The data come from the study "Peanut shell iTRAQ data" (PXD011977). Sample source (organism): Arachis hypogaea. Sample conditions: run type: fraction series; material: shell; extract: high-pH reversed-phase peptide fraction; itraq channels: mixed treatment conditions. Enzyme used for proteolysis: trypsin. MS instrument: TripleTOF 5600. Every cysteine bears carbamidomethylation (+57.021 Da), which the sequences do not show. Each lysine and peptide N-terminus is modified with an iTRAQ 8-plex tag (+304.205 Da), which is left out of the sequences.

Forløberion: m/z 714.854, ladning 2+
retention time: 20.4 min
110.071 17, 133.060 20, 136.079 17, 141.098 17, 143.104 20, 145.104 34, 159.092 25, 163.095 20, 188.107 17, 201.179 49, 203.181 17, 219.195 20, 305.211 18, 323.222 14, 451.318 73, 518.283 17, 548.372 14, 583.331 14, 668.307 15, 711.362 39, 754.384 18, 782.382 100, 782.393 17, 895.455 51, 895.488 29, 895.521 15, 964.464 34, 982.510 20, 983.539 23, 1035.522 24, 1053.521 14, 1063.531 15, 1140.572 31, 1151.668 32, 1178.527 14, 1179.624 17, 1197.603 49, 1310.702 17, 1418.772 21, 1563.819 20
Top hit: YNEALSASGVN (confidence 99%)
Modifications: only the fixed ones | Elemental formula: C54[13C]7H97N16[15N]O22 | Residues whose order the peaks leave open: Y1-E3, A7-S8
Fragment assignments:
110.071 17 unknown, 133.060 20 y1, 136.079 17 unknown, 141.098 17 unknown, 143.104 20 unknown, 145.104 34 unknown, 159.092 25 unknown, 163.095 20 unknown, 188.107 17 unknown, 201.179 49 unknown, 203.181 17 unknown, 219.195 20 unknown, 305.211 18 intact tag, 323.222 14 unknown, 451.318 73 unknown, 518.283 17 unknown, 548.372 14 unknown, 583.331 14 unknown, 668.307 15 unknown, 711.362 39 b3, 754.384 18 unknown, 782.382 100 unknown, 782.393 17 b4, 895.455 51 unknown, 895.488 29 b5, 895.521 15 unknown, 964.464 34 unknown, 982.510 20 b6, 983.539 23 unknown, 1035.522 24 b7-H2O, 1053.521 14 unknown, 1063.531 15 unknown, 1140.572 31 b8, 1151.668 32 unknown, 1178.527 14 unknown, 1179.624 17 unknown, 1197.603 49 b9, 1310.702 17 unknown, 1418.772 21 unknown, 1563.819 20 unknown